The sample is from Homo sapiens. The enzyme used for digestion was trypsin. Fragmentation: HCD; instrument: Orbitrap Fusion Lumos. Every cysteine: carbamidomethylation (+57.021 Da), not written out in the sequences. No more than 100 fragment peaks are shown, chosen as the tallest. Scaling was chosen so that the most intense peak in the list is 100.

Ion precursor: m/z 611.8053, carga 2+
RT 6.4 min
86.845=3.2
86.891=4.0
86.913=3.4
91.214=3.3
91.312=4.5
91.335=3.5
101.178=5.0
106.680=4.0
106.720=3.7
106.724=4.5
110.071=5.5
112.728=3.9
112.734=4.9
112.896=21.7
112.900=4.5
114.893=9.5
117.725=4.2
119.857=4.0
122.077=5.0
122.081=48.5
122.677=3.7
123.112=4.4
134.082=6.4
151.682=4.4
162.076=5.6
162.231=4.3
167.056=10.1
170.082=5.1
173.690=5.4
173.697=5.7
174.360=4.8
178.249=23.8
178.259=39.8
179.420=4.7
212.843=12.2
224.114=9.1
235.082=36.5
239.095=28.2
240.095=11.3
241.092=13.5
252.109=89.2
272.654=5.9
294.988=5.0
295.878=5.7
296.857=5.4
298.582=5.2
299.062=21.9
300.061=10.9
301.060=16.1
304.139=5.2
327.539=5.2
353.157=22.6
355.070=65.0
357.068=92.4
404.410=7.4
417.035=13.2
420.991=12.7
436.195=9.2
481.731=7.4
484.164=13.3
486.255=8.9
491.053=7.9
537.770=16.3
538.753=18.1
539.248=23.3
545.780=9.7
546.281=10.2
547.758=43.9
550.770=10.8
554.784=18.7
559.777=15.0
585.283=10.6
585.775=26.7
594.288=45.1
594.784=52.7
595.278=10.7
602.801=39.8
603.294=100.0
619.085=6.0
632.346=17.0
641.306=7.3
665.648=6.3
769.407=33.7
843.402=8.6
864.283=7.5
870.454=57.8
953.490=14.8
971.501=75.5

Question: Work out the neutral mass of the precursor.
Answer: 1221.596 Da, from (m/z − 1.00728) × 2.

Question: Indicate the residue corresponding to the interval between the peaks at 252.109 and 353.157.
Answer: The two peaks differ by 101.048; this matches threonine (T), residue mass 101.048.

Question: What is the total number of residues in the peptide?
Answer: Peptide length = 10 residues.

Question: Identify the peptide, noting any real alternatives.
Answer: NHTTHNQSRK
Confidence: very high, 99%

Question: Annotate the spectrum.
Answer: 110.071 [Imm-H]; 224.114 [a2]; 235.082 [b2-NH3]; 252.109 [b2]; 353.157 [b3]; 436.195 [b4-H2O]; 486.255 [y8(2+)]; 538.753 [b9(2+)]; 545.780 [y9-H2O(2+)]; 546.281 [y9-H2O(2+)+i]; 554.784 [y9(2+)]; 602.801 [precursor-H2O(2+)]; 603.294 [precursor-NH3(2+)]; 632.346 [y5]; 769.407 [y6]; 870.454 [y7]; 953.490 [y8-H2O]; 971.501 [y8]

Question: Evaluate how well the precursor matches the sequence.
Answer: Theoretical m/z 611.8054; mass error -0.2 ppm.

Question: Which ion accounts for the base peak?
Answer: m/z 603.294 represents precursor-NH3(2+), namely the whole peptide after loss of ammonia.

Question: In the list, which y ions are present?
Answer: y5, y6, y7, y8 and y9.

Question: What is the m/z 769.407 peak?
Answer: m/z 769.407 is identified as y6, representing the last 6 residues (HNQSRK), charge 1+.